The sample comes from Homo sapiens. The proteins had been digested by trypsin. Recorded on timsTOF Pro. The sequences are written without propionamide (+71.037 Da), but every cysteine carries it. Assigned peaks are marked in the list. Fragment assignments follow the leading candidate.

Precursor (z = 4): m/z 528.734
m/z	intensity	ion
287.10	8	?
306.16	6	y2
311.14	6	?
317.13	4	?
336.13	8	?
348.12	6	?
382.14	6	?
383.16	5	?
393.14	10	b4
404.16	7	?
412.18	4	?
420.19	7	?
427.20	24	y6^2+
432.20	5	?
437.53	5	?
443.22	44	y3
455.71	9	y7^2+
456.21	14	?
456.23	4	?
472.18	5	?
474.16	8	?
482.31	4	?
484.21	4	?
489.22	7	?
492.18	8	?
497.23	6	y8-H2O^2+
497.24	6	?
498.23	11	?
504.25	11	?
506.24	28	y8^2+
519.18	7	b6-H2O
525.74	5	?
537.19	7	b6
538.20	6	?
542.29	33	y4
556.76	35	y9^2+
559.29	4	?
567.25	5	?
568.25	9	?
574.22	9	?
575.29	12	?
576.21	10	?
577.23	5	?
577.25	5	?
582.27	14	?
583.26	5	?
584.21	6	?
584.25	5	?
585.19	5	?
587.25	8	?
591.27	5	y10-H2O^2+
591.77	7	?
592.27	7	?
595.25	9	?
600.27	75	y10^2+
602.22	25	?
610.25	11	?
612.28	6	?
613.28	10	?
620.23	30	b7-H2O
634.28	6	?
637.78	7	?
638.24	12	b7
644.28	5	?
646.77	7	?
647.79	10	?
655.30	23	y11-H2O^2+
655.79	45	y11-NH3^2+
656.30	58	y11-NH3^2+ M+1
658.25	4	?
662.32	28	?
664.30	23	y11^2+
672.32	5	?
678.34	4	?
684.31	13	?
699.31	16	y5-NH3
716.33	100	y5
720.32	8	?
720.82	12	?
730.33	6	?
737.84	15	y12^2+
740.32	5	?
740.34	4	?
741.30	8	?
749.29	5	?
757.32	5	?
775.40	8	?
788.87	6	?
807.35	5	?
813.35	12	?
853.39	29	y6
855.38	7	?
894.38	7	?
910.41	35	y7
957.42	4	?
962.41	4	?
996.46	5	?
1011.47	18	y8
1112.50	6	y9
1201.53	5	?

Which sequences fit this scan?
{"YGDGGSTFQSTTGHCVHMR": 0.99}